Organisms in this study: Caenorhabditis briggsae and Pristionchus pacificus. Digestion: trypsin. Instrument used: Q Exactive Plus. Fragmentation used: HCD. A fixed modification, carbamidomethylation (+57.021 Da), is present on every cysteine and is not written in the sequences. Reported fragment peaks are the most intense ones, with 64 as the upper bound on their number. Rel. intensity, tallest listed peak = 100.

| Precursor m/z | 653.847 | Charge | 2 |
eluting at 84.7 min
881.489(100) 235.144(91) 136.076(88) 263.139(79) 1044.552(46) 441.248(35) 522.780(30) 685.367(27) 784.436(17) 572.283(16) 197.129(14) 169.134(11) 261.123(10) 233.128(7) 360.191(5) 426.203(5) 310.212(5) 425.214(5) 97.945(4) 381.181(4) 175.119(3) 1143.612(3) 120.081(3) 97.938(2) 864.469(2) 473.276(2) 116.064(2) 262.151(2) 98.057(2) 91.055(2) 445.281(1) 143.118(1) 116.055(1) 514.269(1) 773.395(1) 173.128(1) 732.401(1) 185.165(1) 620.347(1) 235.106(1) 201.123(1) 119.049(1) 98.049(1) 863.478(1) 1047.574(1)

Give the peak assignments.
120.081 -> immonium F, 136.076 -> immonium Y, 169.134 -> int(PV-CO), 175.119 -> y1, 197.129 -> int(PV), 233.128 -> int(YP-CO), 235.144 -> a2, 261.123 -> int(YP), 262.151 -> y2, 263.139 -> b2, 310.212 -> int(PVL), 360.191 -> int(VYP), 425.214 -> y3, 426.203 -> b3, 441.248 -> y7++, 473.276 -> int(YPVL), 514.269 -> y8-NH3++, 522.780 -> y8++, 572.283 -> y4, 620.347 -> int(PVLFY), 685.367 -> y5, 784.436 -> y6, 863.478 -> y7-H2O, 864.469 -> b7-H2O, 881.489 -> y7, 1044.552 -> y8, 1143.612 -> y9

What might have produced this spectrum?
YVYPVLFYSR - 99%

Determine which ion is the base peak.
m/z 881.489 is identified as y7, representing the last 7 residues (PVLFYSR), charge 1+.

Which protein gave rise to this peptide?
Uncharacterized protein (WBGene00112426, A0A2A6CCN8, Pristionchus pacificus), residues 310 to 319.

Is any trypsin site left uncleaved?
None present.

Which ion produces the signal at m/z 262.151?
Identity of m/z 262.151: y2 - the last 2 residues (SR), charge 1+.